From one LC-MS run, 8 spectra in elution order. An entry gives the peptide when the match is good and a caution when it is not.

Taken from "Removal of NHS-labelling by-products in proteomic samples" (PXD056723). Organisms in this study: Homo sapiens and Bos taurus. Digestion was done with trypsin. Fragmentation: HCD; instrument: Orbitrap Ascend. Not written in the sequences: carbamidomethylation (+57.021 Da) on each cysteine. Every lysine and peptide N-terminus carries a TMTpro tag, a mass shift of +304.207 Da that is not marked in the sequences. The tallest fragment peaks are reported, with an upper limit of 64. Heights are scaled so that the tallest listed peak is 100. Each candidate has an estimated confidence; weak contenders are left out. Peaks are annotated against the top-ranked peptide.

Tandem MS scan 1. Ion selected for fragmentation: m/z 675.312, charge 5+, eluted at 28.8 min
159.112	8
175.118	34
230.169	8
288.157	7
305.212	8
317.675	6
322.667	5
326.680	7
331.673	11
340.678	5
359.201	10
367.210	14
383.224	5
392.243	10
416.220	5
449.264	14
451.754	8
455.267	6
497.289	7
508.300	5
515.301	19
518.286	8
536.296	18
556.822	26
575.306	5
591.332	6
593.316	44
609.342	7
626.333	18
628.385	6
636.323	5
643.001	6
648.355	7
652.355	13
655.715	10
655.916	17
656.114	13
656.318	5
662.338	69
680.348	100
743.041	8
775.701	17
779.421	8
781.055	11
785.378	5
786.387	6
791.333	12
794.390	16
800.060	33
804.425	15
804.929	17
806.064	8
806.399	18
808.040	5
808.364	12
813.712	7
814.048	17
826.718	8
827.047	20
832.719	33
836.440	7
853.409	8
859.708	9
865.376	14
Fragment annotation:
  175.118 y1
  515.301 y4
  628.385 y5
  383.224 y6^2
  451.754 y7^2
  508.300 y8^2
  556.822 y9^2
  853.409 y14^2
  808.364 y20^3
  865.376 y22^3
  392.243 b1
  449.264 b2
  536.296 b3
  593.316 b4
  680.348 b5
  779.421 b6
  836.440 b7
  497.289 y4-18
  591.332 y10-98^2
  648.355 y11-98^2
  804.425 y14-98^2
  518.286 b3-18
  575.306 b4-18
  662.338 b5-18
  785.378 b14-98^2
  652.355 a5
  655.715 precursor-98^5
  305.212 cleaved tag
  655.916 precursor-98^5 isotope
  656.114 precursor-98^5 2nd isotope
  656.318 precursor-98^5 3rd isotope
  804.929 y14-98^2 isotope
Best match: SGSGSVGNGSSRYS(+79.97)PSQNS(+79.97)PIHHIPSRR, strong, 85%; alternatively SGSGSVGNGSS(+79.97)RYSPSQNS(+79.97)PIHHIPSRR, very weak, 5%; alternatively SGSGSVGNGS(+79.97)SRYSPSQNS(+79.97)PIHHIPSRR, very weak, 5%

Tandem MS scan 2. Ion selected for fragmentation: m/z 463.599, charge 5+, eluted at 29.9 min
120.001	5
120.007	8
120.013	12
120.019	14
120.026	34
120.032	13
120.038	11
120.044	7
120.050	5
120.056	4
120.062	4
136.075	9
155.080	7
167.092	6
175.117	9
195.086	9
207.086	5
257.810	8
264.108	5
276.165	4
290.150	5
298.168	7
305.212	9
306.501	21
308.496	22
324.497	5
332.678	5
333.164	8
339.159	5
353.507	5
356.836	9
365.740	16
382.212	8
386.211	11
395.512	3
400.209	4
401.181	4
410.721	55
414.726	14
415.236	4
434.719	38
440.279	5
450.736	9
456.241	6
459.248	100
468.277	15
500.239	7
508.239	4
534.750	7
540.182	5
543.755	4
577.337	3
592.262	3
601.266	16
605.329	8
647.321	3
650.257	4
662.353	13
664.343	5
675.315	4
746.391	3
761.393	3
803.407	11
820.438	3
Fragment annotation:
  175.117 y1
  276.165 y2
  298.168 y4^2
  508.239 y8^2
  339.159 y8^3
  468.277 b1
  605.329 b2
  662.353 b3
  400.209 b4^2
  650.257 b8^2
  415.236 y3-17
  664.343 y5-98
  332.678 y5-98^2
  382.212 y6-98^2
  820.438 y7-98
  410.721 y7-98^2
  459.248 y8-98^2
  434.719 b5-98^2
  500.239 b6-98^2
  543.755 b7-98^2
  601.266 b8-98^2
  440.279 a1
  577.337 a2
  155.080 int PG
  167.092 int HG-28
  195.086 int HG
  136.075 immonium Y
  305.212 cleaved tag
Best match: YHGHS(+79.97)MSDPGVS(+79.97)YRTR, strong, 95%

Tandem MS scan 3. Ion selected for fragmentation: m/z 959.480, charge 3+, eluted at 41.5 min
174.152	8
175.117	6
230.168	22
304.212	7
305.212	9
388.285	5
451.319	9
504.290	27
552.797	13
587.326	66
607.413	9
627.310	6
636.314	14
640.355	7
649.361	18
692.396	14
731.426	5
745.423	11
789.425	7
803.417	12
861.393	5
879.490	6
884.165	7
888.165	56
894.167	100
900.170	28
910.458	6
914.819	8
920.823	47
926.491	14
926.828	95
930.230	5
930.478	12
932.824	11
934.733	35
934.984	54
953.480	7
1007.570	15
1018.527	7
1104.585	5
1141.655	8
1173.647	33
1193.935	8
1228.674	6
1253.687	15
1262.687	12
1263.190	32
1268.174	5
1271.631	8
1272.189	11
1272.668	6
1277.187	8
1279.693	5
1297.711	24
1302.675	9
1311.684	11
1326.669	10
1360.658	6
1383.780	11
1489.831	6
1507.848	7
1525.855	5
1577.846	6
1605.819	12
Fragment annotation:
  451.319 y1
  607.413 y2
  304.212 y2^2
  1007.570 y6
  504.290 y6^2
  1271.631 y8
  636.314 y8^2
  1141.655 b5
  1228.674 b6
  1605.819 b9
  803.417 b9^2
  1173.647 y8-98
  587.326 y8-98^2
  627.310 y8-18^2
  1383.780 y10-98
  692.396 y10-98^2
  1297.711 b7-98
  649.361 b7-98^2
  1507.848 b9-98
  934.984 b12-98^2
  926.828 precursor-98^3
  953.480 precursor-18^3
  305.212 cleaved tag
Best match: TSSKESS(+79.97)PIPS(+79.97)PTSDRK, strong, 85%

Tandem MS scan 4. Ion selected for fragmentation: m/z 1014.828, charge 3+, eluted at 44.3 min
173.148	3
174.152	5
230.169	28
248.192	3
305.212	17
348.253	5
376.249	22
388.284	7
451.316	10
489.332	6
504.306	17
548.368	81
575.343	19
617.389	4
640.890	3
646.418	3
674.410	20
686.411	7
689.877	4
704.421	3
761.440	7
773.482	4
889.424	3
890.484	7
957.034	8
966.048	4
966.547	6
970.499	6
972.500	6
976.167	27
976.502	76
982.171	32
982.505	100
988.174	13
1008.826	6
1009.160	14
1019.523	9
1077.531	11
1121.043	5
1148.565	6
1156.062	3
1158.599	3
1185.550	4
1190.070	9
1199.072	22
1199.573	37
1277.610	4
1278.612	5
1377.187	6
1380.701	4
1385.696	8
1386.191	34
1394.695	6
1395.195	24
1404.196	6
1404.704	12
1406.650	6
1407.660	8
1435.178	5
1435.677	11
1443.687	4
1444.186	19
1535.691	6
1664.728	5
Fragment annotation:
  451.316 y1
  548.368 y2
  889.424 y5
  689.877 y7^2
  376.249 b1
  504.306 b2
  575.343 b3
  674.410 b4
  761.440 b5
  890.484 b6
  1019.523 b7
  1148.565 b8
  1277.610 b9
  1406.650 b10
  1535.691 b11
  1664.728 b12
  1077.531 b14^2
  1121.043 b15^2
  617.389 y3-98
  704.421 y4-98
  640.890 y7-98^2
  1199.072 b17-98^2
  348.253 a1
  646.418 a4
  982.171 precursor-98^3
  1008.826 precursor-18^3
  1009.160 precursor-17^3
  305.212 cleaved tag
  982.505 precursor-98^3 isotope
  1199.573 b17-98^2 isotope
  1278.612 b9 isotope
  1407.660 b10 isotope
Best match: AQAVSEEEEEEEGKSSS(+79.97)PK, strong, 95%

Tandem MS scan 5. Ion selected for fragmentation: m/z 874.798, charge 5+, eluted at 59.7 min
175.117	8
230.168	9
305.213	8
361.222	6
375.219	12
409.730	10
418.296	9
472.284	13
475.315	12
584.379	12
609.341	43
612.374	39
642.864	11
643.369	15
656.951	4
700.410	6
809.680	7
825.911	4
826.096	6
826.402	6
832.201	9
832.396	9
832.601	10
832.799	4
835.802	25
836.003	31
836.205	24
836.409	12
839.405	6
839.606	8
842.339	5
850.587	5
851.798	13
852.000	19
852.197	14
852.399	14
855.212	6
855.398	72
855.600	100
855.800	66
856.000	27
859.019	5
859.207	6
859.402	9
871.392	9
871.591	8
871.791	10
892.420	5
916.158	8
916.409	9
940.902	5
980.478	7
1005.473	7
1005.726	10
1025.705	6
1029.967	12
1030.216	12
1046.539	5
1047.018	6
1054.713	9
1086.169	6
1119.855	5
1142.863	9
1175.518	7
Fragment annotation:
  175.117 y1
  472.284 y4
  609.341 y5
  642.864 y8^2
  418.296 b1
  475.315 b2
  612.374 b3
  375.219 b4^2
  409.730 b5-98^2
  940.902 b14-98^2
  584.379 a3
  871.392 precursor-17^5
  305.213 cleaved tag
  643.369 y8^2 isotope
  871.591 precursor-17^5 isotope
  871.791 precursor-17^5 2nd isotope
Best match: IGHHS(+79.97)TS(+79.97)DDSSAYRSVDEVNYWDKQDHPISR, very weak, 15%; alternatively IGHHS(+79.97)TSDDS(+79.97)SAYRSVDEVNYWDKQDHPISR, very weak, 15%; alternatively IGHHS(+79.97)TSDDSS(+79.97)AYRSVDEVNYWDKQDHPISR, very weak, 10%; alternatively IGHHS(+79.97)TSDDSSAYRS(+79.97)VDEVNYWDKQDHPISR, very weak, 5%

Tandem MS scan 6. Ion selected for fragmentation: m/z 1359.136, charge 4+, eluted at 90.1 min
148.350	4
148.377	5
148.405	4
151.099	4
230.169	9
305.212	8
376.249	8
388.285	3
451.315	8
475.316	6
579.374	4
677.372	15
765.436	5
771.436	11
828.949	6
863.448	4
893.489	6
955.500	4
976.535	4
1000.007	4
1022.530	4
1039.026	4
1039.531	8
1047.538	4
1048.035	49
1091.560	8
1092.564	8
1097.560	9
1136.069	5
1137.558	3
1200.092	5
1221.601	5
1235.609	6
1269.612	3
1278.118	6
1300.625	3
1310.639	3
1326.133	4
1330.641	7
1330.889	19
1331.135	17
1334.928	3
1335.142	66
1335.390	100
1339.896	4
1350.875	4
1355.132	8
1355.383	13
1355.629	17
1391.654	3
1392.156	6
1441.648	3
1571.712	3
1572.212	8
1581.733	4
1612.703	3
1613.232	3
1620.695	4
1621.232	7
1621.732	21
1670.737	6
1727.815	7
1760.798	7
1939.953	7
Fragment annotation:
  451.315 y1
  579.374 y2
  765.436 y4
  893.489 y6
  1022.530 y7
  771.436 y9^2
  828.949 y10^2
  1048.035 y14^2
  1097.560 y15^2
  1335.142 y19^2
  376.249 b1
  475.316 b2
  677.372 b4
  863.448 b5
  976.535 b6
  1091.560 b7
  955.500 b11^2
  1620.695 b23^2
  1039.026 y14-18^2
  1039.531 y14-17^2
  1326.133 y19-18^2
  1330.641 b9-18
  1391.654 b20-98^2
  1571.712 b23-98^2
  1621.232 b24-98^2
  305.212 cleaved tag
  1092.564 b7 isotope
  1392.156 b20-98^2 isotope
  1572.212 b23-98^2 isotope
  1621.732 b24-98^2 isotope
Best match: AVSDWIDEQEKGSS(+79.97)EQAESDNMDVPPEDDSKEGAGEQK, very weak, 30%; alternatively AVSDWIDEQEKGS(+79.97)SEQAESDNMDVPPEDDSKEGAGEQK, very weak, 30%; alternatively AVSDWIDEQEKGSSEQAES(+79.97)DNMDVPPEDDSKEGAGEQK, very weak, 25%

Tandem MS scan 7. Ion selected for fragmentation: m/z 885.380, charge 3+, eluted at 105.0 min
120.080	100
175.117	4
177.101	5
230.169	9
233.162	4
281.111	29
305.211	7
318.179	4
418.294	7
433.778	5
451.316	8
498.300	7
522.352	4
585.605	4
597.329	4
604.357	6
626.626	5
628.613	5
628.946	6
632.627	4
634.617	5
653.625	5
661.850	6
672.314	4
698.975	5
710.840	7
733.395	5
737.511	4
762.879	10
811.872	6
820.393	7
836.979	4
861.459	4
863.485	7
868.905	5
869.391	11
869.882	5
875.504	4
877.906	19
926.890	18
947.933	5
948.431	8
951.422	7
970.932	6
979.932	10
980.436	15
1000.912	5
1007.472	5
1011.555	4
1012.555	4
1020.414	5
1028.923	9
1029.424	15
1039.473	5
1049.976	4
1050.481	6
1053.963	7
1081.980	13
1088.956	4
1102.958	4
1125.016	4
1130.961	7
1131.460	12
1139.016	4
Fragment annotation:
  281.111 y2
  737.511 b1
  433.778 b2^2
  498.300 b3^2
  710.840 b6^2
  811.872 b8^2
  869.391 b9^2
  926.890 b10^2
  1028.923 b12^2
  1130.961 b14^2
  597.329 b5-98^2
  661.850 b6-98^2
  762.879 b8-98^2
  820.393 b9-98^2
  877.906 b10-98^2
  951.422 b11-98^2
  979.932 b12-98^2
  1020.414 b12-17^2
  1081.980 b14-98^2
  318.179 int FGL
  120.080 immonium F
  305.211 cleaved tag
  980.436 b12-98^2 isotope
  1029.424 b12^2 isotope
  1131.460 b14^2 isotope
Best match: KEES(+79.97)EESDDDM(+15.99)GFGLFD, very strong, 99%

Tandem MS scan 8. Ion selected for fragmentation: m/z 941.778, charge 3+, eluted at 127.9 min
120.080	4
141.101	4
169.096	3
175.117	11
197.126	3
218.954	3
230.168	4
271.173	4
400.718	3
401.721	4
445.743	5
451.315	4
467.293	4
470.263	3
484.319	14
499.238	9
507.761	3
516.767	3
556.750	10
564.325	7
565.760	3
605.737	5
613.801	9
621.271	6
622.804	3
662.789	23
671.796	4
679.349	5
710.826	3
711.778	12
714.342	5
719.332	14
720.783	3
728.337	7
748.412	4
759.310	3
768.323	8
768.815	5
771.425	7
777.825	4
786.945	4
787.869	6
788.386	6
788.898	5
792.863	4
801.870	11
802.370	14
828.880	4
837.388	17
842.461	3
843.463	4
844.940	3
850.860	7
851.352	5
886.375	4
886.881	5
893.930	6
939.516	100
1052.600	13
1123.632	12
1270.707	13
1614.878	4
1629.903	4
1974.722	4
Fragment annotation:
  175.117 y1
  484.319 y4
  771.425 y7
  842.461 y8
  939.516 y9
  470.263 y9^2
  1052.600 y10
  1123.632 y11
  1270.707 y12
  605.737 b8^2
  720.783 b10^2
  850.860 b12^2
  886.375 b13^2
  271.173 y2-17
  467.293 y4-17
  499.238 b7-98^2
  556.750 b8-98^2
  621.271 b9-98^2
  671.796 b10-98^2
  711.778 b10-18^2
  728.337 b11-98^2
  768.323 b11-18^2
  768.815 b11-17^2
  801.870 b12-98^2
  837.388 b13-98^2
  893.930 b14-98^2
  141.101 int PA-28
  169.096 int PA
  197.126 int PV
  120.080 immonium F
  802.370 b12-98^2 isotope
  886.881 b13^2 isotope
Best match: RGSS(+79.97)GS(+79.97)VDETLFALPAASEPVIR, very weak, 35%; alternatively RGS(+79.97)SGS(+79.97)VDETLFALPAASEPVIR, very weak, 30%; alternatively RGS(+79.97)S(+79.97)GSVDETLFALPAASEPVIR, very weak, 30%